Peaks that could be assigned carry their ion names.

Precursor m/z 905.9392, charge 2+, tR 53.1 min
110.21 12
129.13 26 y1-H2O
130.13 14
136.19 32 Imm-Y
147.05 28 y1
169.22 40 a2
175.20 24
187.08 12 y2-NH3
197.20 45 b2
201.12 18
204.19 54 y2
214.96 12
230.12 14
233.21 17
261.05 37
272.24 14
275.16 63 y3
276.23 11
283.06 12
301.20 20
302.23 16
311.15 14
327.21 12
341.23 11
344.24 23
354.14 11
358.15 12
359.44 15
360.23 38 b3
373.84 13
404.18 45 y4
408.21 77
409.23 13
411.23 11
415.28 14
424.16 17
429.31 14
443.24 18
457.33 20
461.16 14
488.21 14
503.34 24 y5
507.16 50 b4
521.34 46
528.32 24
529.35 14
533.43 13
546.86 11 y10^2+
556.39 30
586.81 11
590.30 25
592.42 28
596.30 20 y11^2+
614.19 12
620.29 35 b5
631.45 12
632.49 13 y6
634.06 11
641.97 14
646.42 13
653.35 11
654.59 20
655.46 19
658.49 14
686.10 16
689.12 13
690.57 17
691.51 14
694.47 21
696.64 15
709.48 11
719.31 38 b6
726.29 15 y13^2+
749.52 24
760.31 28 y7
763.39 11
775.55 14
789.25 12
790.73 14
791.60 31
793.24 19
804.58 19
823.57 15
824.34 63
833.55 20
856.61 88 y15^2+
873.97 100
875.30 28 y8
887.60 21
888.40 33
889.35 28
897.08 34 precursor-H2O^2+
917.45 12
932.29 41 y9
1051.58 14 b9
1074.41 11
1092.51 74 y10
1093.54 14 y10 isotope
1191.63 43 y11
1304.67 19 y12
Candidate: VPYM(ox)LVC(cam)GDKEVEAGK - 0.99
Modified residues: oxidation on M4 and carbamidomethylation on C7; Formula: C78H127N19O26S2; Intensity explained: 41%; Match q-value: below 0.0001; Neutral mass: 1809.864 Da; Order not shown by the fragments: none

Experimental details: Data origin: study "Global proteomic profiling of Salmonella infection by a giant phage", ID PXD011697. The sample comes from Salmonella phage SPN3US. Sample conditions: material: cells; medium: M9CA medium with glucose. Proteolytic enzyme: trypsin. Source instrument: Orbitrap Fusion Lumos. Expect fragment mass errors of up to 0.5 m/z.